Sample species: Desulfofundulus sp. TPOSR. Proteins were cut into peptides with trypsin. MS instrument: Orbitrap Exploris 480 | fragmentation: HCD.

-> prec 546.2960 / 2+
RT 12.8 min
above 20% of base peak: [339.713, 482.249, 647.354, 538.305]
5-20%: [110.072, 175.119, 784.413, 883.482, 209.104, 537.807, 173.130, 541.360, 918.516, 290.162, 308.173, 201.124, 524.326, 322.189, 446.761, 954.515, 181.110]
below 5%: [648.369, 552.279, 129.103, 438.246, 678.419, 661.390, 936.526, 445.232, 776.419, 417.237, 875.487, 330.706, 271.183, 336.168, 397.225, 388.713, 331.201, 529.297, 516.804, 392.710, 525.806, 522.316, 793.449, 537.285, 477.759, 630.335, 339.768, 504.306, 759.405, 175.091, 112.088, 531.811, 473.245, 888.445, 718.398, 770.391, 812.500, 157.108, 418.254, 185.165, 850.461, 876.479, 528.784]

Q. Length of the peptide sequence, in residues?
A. Residue count: 9.

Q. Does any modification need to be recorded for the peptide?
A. No.

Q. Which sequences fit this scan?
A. HAVHPVEFR
Posterior probability: 0.99

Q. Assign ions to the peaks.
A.
* 175.119 = y1
* 322.189 = y2
* 647.354 = y5
* 784.413 = y6
* 392.710 = y6(2+)
* 883.482 = y7
* 954.515 = y8
* 477.759 = y8(2+)
* 209.104 = b2
* 308.173 = b3
* 445.232 = b4
* 770.391 = b7
* 157.108 = y1-H2O
* 290.162 = b3-H2O
* 181.110 = a2
* 417.237 = a4
* 537.285 = prec-H2O(2+)
* 110.072 = immonium H
* 112.088 = immonium R-NH3

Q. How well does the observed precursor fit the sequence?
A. The m/z should be 546.2909 in theory, so the error is +9.4 ppm.

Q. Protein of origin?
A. Isoleucine--tRNA ligase (ileS, A0A6N7ISR1, Desulfofundulus thermobenzoicus), residues 114 to 122 (not unique: other genes encoding it, 1).